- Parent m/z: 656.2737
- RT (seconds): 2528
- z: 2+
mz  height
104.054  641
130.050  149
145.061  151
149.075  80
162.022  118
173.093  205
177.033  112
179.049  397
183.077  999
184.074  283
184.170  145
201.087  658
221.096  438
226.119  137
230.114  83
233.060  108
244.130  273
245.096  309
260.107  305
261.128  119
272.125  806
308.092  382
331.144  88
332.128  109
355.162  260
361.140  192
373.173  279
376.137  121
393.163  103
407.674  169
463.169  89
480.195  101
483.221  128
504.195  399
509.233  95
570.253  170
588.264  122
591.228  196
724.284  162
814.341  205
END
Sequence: [Acetyl]-SAATQSPM[Oxidation]MQMA
Posterior probability: 0.98
Other candidates: none close
Mods: acetylation on the N-terminus and oxidation on M8; Precursor mass error: +1.8 ppm; Bond coverage: 7 of 11; Protein match: BAG family molecular chaperone regulator 3 (Bag3, Q9JLV1); Residues: 2-13; Species: Mus musculus; Residues the ladder does not order: Q5-S6, P7-M8, M9-Q10, M11-A12
Peak identities:
ion	m/z
M immonium	104.054
b1	130.050
a2	173.093
b2-H2O	183.077
b2	201.087
y2	221.096
int. TQ	230.114
a3	244.130
int. PM[Oxidation]	245.096
int. MQ	260.107
b3	272.125
y3-H2O	331.144
y3-NH3	332.128
b4-H2O	355.162
b4	373.173
int. PM[Oxidation]M	376.137
y4-NH3	463.169
y4	480.195
b5-H2O	483.221
int. PM[Oxidation]MQ	504.195
b6-H2O	570.253
b6	588.264
y6	724.284
b8-H2O	814.341

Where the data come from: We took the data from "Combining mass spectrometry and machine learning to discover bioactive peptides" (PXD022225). Organism(s): Mus musculus. Conditions of this sample: material: liver; strain: C57BL/KS; genotype: Lepr db/+; health: lean control; time: age 15 weeks. A protease was not used on the sample before the peptides were measured. Note that fragmentation was by HCD.